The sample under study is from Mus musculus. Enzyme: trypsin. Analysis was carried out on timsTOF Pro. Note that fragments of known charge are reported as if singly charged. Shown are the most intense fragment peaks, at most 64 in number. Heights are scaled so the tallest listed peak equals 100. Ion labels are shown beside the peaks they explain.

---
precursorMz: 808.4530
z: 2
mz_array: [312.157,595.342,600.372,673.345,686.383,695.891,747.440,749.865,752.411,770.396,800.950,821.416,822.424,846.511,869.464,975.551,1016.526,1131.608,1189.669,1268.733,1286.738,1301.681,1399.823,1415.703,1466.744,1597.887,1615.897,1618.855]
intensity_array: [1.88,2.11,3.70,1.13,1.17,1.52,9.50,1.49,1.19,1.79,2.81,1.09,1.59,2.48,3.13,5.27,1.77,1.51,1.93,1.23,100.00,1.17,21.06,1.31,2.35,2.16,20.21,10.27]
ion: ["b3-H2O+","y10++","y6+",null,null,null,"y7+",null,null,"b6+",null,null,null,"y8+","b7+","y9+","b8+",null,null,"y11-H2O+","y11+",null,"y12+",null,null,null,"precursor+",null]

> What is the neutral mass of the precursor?
It is 1614.891 Da, since (m/z − 1.00728) × 2 gives that value.

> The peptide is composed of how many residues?
14 residues in total.

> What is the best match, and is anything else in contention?
1. DTLPK[hydroxyisobutyryl]EVFPTLAAK (high, 90%)

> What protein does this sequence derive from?
Programmed cell death 6-interacting protein (Pdcd6ip, Q9WU78), residues 235 to 248.

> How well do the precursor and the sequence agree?
Taking 808.4507 as the calculated m/z, the error equals +2.8 ppm.

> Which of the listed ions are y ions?
y6, y7, y8, y9, y10, y11 and y12.

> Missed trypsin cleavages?
No missed cleavages.